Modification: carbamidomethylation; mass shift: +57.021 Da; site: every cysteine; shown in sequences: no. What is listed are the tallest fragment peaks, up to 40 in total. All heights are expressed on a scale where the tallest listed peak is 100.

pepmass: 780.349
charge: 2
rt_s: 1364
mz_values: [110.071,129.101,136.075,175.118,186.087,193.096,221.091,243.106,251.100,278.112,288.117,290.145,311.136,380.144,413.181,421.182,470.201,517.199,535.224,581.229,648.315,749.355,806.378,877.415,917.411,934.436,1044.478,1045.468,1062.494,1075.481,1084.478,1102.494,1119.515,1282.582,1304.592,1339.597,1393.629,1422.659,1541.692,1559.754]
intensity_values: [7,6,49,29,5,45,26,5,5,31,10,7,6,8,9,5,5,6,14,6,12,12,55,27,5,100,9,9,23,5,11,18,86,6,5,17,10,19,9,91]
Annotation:
175.118	y(1) +R
290.145	y(2) +D
421.182	y(3) +M
535.224	y(4) +N
648.315	y(5) +L
749.355	y(6) +T
806.378	y(7) +G
877.415	y(8) +A
934.436	y(9) +G
1062.494	y(10) +Q
1119.515	y(11) +G
1282.582	y(12) +Y
1339.597	y(13) +G
221.091	b(2) +GY
278.112	b(3) +G
917.411	y(9)-NH3
1044.478	y(10)-H2O
1045.468	y(10)-NH3
1102.494	y(11)-NH3
193.096	a(2)
186.087	int(GQ)
243.106	int(GQG)
136.075	imm(Y)
Candidates, best first:
#1 GYGYGQGAGTLNMDR: 0.99
Formula: C65H98N20O23S
Share of listed intensity explained: 74%
Backbone bonds with an ion: 13 of 14
Measured neutral mass: 1558.683 Da
Order not fixed by the main ion series: G1-Y2

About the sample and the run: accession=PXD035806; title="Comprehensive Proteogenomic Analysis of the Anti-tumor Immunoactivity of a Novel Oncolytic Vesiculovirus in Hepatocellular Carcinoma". The biological material was derived from Mus musculus. Sample conditions: extract: FFPE tissue, SDS lysis, FASP trypsin digestion. Cleaved with trypsin. Note that the instrument was Orbitrap Exploris 480.